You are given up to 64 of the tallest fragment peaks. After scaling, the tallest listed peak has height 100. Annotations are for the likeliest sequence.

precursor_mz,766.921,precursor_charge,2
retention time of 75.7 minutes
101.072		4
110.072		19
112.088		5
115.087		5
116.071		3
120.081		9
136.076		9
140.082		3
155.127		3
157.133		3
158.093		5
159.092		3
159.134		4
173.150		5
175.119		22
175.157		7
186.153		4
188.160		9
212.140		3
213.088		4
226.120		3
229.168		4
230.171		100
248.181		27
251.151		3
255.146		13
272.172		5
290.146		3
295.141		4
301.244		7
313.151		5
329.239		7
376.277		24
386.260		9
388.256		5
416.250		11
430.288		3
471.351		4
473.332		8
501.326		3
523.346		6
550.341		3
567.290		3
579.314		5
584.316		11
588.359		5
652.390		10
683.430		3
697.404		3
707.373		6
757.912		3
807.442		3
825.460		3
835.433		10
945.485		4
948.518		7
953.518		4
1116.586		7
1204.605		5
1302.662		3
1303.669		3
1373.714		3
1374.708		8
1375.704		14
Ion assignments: 175.119 y1 +R, 945.485 y8, 1204.605 y11 +TAS, 329.239 b1 +(tmt)-V, 430.288 b2 +T, 501.326 b3 +A, 588.359 b4 +S, 158.093 y1-NH3, 301.244 a1, 473.332 a3, 757.912 p-H2O^2, 112.088 Imm-R-NH3, 230.171 tag ion
Peptide matches: {"(tmt)-VTASPQ(deam)SLC(cam)ALR": 0.55, "anything else": 0.45}
Neutral mass: 1531.827 Da

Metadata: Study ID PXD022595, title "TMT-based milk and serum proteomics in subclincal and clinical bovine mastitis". The sample was prepared from Bos taurus. Naturally occurring bovine mastitis was studied by quantifying milk and serum proteome changes in healthy cows, cows with subclinical mastitis and cows with clinical mastitis. Samples from individual cows were TMT sixplex labelled together with a pooled internal standard and analysed by shotgun LC-MS/MS; these runs are the serum sets. Sample details: material: serum. Digestion enzyme: trypsin. Instrument = Q Exactive.